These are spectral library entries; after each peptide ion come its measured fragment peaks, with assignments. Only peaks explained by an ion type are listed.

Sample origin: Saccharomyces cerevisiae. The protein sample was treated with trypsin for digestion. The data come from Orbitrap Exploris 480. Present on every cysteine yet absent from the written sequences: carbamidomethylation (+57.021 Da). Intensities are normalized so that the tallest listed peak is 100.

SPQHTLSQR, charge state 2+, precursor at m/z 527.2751
101.071; 100 <immonium Q>
110.072; 72 <immonium H>
157.098; 85 <a2>
175.120; 61 <y1>
185.093; 45 <b2>
390.209; 53 <y3>
604.341; 88 <y5>
741.403; 85 <y6>
Assignment confidence: very strong

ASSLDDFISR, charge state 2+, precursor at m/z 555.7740
120.081; 68 <immonium F>
131.081; 14 <a2>
158.092; 19 <y1-NH3>
159.075; 17 <b2>
175.119; 69 <y1>
228.097; 26 <b3-H2O>
262.150; 15 <y2>
375.234; 15 <y3>
522.300; 26 <y4>
637.332; 44 <y5>
752.357; 100 <y6>
865.439; 28 <y7>
952.477; 39 <y8>
Assignment confidence: very strong

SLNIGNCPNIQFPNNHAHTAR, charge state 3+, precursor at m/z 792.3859
120.080; 7 <immonium F>
133.043; 10 <immonium C(cam)>
173.129; 95 <a2>
175.119; 16 <y1>
183.112; 7 <b2-H2O>
200.139; 48 <internal LN-CO>
201.123; 51 <b2>
212.103; 21 <internal PN>
228.134; 21 <internal LN>
246.156; 10 <y2>
287.173; 5 <a3>
315.166; 65 <b3>
325.187; 14 <internal PNI>
332.104; 5 <internal GNC>
347.204; 15 <y3>
372.136; 6 <internal NCP>
400.258; 7 <a4>
428.253; 7 <b4>
453.245; 13 <internal PNIQ>
484.263; 23 <y4>
509.251; 22 <y9^2+>
555.299; 21 <y5>
582.786; 19 <y10^2+>
637.815; 5 <y11-H2O^2+>
638.307; 12 <y11-NH3^2+>
646.810; 6 <y11^2+>
692.359; 18 <y6>
703.355; 9 <y12^2+>
799.902; 5 <y14-H2O^2+>
800.396; 14 <y14-NH3^2+>
806.409; 7 <y7>
808.906; 51 <y14^2+>
879.922; 4 <y15-H2O^2+>
880.409; 12 <y15-NH3^2+>
888.923; 24 <y15^2+>
920.449; 8 <y8>
965.941; 8 <y17-NH3^2+>
966.436; 16 <y17-NH3^2+ M+1>
974.448; 13 <y17^2+>
1000.474; 12 <y9-NH3>
1017.496; 100 <y9>
1164.566; 45 <y10>
1275.600; 8 <y11-NH3>
1292.622; 32 <y11>
1405.714; 6 <y12>
Assignment confidence: very strong

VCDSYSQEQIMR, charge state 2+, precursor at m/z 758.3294
101.071; 9 <immonium Q>
133.043; 13 <immonium C(cam)>
136.076; 12 <immonium Y>
175.119; 19 <y1>
232.111; 19 <a2>
260.106; 34 <b2>
276.065; 10 <internal CD>
306.160; 16 <y2>
345.087; 9 <internal CDS-H2O>
348.120; 3 <internal DSY-H2O>
363.097; 15 <internal CDS>
366.131; 2 <internal DSY>
375.133; 4 <b3>
419.245; 10 <y3>
444.154; 3 <b4-H2O>
526.160; 3 <internal CDSY>
547.303; 16 <y4>
676.345; 20 <y5>
699.793; 9 <y11-H2O^2+>
708.798; 16 <y11^2+>
787.381; 4 <y6-NH3>
804.404; 22 <y6>
873.423; 4 <y7-H2O>
874.411; 5 <y7-NH3>
891.436; 60 <y7>
1036.487; 2 <y8-H2O>
1037.481; 3 <y8-NH3>
1054.499; 45 <y8>
1123.518; 2 <y9-H2O>
1124.522; 3 <y9-H2O M+1>
1141.530; 28 <y9>
1238.547; 5 <y10-H2O>
1239.532; 8 <y10-NH3>
1256.558; 100 <y10>
1416.583; 6 <y11>
Assignment confidence: very strong